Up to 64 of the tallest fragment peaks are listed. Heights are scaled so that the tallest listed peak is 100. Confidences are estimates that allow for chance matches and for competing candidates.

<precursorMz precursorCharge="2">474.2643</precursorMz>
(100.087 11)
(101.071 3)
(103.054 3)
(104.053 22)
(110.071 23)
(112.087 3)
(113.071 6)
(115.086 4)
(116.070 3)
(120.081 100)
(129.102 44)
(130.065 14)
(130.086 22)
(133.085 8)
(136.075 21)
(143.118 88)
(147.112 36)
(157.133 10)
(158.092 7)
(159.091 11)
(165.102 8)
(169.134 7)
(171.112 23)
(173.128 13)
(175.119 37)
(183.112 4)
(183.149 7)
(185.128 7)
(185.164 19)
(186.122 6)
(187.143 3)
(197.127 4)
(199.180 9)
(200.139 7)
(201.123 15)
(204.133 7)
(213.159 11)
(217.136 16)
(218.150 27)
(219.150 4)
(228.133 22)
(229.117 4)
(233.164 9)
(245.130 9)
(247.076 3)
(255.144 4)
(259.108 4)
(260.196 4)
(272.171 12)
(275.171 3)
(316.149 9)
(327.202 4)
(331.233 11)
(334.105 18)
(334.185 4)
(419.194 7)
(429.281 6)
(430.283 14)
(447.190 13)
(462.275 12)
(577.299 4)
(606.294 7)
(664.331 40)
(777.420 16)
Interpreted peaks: {"immonium M": 104.053, "y1-18": 129.102, "y1-17": 130.086, "a2": 143.118, "y1": 147.112, "b2": 171.112, "y2-18": 200.139, "y2-17": 201.123, "y2": 218.150, "ISD internal": 316.149, "y3": 331.233, "SDM internal": 334.105, "ISDM internal": 447.190, "y4": 462.275, "y5": 577.299, "y6": 664.331, "y7": 777.420}
Putative IDs:
1) GLISDMIAK | secure, 99%
Error: -1.8 ppm
Share of listed intensity explained: 44%
Measured neutral mass: 946.514 Da
Residues the ladder does not order: G1-L2

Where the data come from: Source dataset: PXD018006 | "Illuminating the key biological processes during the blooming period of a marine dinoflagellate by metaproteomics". Species sampled: Prorocentrum donghaiense. Recorded for this sample: material: cells (field phytoplankton); setting: coastal sea, dinoflagellate bloom area; extract: tryptic peptides, high-pH reversed-phase fraction. The sample was digested using trypsin. Peptides were fragmented with HCD and the spectra were recorded on Q Exactive HF.